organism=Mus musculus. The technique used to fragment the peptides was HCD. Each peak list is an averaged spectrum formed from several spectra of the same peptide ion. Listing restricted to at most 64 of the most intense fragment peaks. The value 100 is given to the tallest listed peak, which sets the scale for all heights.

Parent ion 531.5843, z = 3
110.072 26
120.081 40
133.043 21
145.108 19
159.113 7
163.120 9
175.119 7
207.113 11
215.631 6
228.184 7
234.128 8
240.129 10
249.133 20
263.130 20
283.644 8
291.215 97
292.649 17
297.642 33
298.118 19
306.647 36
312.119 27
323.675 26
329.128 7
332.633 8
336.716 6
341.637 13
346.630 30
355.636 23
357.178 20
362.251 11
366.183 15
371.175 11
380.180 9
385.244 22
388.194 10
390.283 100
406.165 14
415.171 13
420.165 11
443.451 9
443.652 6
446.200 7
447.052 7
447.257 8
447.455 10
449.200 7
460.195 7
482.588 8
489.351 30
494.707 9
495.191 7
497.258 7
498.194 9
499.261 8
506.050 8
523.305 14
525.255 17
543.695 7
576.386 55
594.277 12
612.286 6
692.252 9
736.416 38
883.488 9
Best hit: [iTRAQ4plex]-SS[Phospho]SHSFC[Carbamidomethyl]SVVK[iTRAQ4plex] (0.35) or [iTRAQ4plex]-SSS[Phospho]HSFC[Carbamidomethyl]SVVK[iTRAQ4plex] (0.35) or [iTRAQ4plex]-S[Phospho]SSHSFC[Carbamidomethyl]SVVK[iTRAQ4plex] (0.25)
The peaks do not settle the modification site.
Source protein: Swi5-dependent recombination DNA repair protein 1 homolog (Sfr1, Q8BP27)
Fragment matches (top candidate): 291.22 y1; 390.28 y2; 489.35 y3; 576.39 y4; 736.42 y5; 883.49 y6; 312.12 b4++; 355.64 b5++; 388.19 b3-H3PO4; 525.26 b4-H3PO4; 263.13 b4-H3PO4++; 612.29 b5-H3PO4; 692.25 b5-H2O; 306.65 b5-H3PO4++; 346.63 b5-H2O++; 380.18 b6-H3PO4++; 420.17 b6-H2O++; 460.20 b7-H3PO4++; 543.70 b8-H2O++; 446.20 C[Carbamidomethyl]SVV internal; 110.07 H immonium; 120.08 F immonium; 133.04 C(cam) immonium; 145.11 tag ion